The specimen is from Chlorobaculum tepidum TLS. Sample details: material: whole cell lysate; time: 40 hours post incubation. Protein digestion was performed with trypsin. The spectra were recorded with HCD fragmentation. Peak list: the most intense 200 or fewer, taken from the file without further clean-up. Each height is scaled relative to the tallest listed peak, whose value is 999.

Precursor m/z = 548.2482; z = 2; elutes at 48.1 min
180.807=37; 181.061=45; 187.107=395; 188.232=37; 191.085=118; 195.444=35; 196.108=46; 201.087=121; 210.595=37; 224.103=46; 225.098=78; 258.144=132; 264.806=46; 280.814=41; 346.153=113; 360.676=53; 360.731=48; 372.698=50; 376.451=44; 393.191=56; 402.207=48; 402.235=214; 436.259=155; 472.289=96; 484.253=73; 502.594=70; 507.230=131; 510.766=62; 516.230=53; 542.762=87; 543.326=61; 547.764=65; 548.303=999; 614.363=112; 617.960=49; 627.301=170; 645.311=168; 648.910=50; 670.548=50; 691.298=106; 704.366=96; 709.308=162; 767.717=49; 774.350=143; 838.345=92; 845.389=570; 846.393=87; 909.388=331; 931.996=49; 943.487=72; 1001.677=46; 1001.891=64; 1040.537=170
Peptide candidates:
- SVAEW[+15.9949]NAM[+15.9949]R (prob. 0.90)
Chemical formula: C45H70N14O16S | Monoisotopic mass: 1094.4815 Da | From protein: Pentapeptide repeat family protein (CT2067, Q8KAT8) | Protein positions: 37-45 | Measured neutral mass: 1094.482 Da | Stretches of unproven order: S1-V2, A7-R9
Fragment ions:
187.11: b2
258.14: b3
393.19: y3
507.23: y4
645.31: y5-CH4SO
709.31: y5
774.35: y6-CH4SO
838.35: y6
845.39: y7-CH4SO
846.39: y7-CH4SO isotope
909.39: y7